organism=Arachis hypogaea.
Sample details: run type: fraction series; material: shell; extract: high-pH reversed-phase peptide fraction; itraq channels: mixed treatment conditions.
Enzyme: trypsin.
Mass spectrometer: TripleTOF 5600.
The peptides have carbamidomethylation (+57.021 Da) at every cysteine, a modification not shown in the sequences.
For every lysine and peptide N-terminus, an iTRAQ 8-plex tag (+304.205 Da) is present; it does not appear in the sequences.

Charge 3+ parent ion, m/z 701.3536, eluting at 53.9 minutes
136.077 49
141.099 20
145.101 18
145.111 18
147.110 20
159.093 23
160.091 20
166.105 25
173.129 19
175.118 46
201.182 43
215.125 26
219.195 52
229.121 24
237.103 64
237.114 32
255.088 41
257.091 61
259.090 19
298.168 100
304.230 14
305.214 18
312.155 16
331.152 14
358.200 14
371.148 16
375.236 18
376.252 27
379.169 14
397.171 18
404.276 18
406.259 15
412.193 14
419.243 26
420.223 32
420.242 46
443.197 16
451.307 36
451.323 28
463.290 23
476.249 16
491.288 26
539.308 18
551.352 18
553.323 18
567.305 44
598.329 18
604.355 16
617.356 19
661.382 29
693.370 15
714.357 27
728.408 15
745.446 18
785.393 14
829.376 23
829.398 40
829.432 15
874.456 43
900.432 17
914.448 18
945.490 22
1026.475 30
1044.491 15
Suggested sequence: DFFN[+0.9840]AGSLAEQLESIR, probability 98%
Mods: deamidation on N4; Calculated monoisotopic mass: 2101.0635 Da; Cleavages seen: 10 of 15; Residues the ladder does not order: F3-N4, G6-S7, E10-Q11, L12-E13, S14-I15
Ion assignments: 175.118: y1 | 420.242: b1 | 567.305: b2 | 874.456: y7 | 829.398: b4 | 1026.475: b7-H2O | 945.490: y8 | 617.356: y5 | 375.236: y3 | 539.308: a2 | 900.432: b5 | 1044.491: b7 | 358.200: y3-NH3